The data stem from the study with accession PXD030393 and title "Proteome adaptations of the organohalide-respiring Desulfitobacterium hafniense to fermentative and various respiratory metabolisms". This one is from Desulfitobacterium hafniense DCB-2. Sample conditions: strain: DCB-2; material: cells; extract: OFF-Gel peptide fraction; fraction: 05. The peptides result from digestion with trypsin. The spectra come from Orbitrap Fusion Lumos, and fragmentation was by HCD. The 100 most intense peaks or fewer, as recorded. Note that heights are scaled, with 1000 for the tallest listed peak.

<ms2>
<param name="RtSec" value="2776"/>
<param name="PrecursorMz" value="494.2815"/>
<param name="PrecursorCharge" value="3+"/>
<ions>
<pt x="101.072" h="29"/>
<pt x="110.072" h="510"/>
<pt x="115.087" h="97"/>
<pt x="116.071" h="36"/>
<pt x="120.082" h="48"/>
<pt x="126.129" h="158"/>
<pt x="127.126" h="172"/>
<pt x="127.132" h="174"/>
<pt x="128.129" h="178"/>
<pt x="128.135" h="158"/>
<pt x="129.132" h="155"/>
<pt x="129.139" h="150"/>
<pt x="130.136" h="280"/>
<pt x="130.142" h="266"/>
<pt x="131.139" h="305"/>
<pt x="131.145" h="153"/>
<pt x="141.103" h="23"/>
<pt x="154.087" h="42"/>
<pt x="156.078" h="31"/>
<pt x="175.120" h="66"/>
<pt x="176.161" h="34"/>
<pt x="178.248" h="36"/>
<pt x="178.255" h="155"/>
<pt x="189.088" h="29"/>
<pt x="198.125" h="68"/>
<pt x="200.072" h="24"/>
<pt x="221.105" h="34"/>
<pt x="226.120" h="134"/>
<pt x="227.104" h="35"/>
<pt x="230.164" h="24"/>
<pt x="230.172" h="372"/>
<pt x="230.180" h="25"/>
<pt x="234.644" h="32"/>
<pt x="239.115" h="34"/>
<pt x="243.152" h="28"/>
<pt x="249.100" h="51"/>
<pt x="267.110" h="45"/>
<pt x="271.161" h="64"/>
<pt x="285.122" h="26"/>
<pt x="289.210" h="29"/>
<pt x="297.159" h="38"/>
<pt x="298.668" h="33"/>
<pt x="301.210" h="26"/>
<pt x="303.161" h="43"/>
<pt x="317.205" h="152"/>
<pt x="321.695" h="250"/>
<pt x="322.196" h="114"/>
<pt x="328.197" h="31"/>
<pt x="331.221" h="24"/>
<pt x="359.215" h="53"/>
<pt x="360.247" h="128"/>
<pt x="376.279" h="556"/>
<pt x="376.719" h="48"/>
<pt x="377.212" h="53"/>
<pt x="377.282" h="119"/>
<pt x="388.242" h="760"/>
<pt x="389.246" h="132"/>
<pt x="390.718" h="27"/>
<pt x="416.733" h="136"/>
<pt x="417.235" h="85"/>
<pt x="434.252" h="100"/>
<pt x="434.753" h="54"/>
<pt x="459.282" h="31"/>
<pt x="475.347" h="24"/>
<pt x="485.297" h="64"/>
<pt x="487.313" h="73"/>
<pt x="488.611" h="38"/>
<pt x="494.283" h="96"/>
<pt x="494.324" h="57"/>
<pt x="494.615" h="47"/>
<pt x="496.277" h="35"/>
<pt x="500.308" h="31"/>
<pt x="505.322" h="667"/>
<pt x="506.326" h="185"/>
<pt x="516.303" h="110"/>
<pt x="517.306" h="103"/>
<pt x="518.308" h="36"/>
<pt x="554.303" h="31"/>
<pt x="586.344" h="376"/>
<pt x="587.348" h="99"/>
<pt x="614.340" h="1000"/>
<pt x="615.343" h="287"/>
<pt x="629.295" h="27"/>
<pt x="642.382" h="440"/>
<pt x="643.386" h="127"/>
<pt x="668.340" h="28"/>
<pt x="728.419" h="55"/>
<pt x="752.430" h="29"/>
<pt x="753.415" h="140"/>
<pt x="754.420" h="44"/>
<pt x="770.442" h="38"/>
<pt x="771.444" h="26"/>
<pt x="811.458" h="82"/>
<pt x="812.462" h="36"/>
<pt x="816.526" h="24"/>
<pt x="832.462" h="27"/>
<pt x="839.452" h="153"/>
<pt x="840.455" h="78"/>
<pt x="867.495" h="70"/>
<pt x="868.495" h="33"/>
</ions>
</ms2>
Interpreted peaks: 376.279: y_1 +K(tmt); 505.322: y_2 +E; 642.382: y_3 +H; 321.695: y_3^2+; 770.442: y_4 +Q; 867.495: y_5 +P; 434.252: y_5^2+; 317.205: b_1 +(tmt)-S; 388.242: b_2 +A; 485.297: b_3 +P; 614.340: b_4 +E; 839.452: b_6 +PQ; 487.313: y_2-H2O; 752.430: y_4-H2O; 753.415: y_4-NH3; 376.719: y_4-H2O^2+; 377.212: y_4-NH3^2+; 289.210: a_1; 360.247: a_2; 586.344: a_4; 811.458: a_6; 494.283: precursor^3+; 198.125: internal-PQ-CO; 226.120: internal-PQ; 227.104: internal-PE; 239.115: internal-HE-CO; 249.100: internal-HE-H2O; 267.110: internal-HE; 101.072: imm(Q); 110.072: imm(H); 230.172: whole tag; 126.129: reporter ion; 127.126: reporter ion; 127.132: reporter ion; 128.129: reporter ion; 128.135: reporter ion; 129.132: reporter ion; 129.139: reporter ion; 130.136: reporter ion; 130.142: reporter ion; 131.139: reporter ion; 131.145: reporter ion; 322.196: y_3^2+ 13C; 377.282: y_1 13C; 389.246: b_2 13C; 434.753: y_5^2+ 13C; 494.615: precursor^3+ 13C; 506.326: y_2 13C; 587.348: a_4 13C; 615.343: b_4 13C; 643.386: y_3 13C; 754.420: y_4-NH3 13C; 771.444: y_4 13C; 812.462: a_6 13C; 840.455: b_6 13C; 868.495: y_5 13C
Rank 1: (tmt)-SAPEPQHEK(tmt), secure
Elemental formula: C59[13C]8H107N15[15N]2O20
Precursor error: +9.4 ppm
Bond coverage: 8 of 8
Measured neutral mass: 1479.823 Da
Residues the ladder does not order: none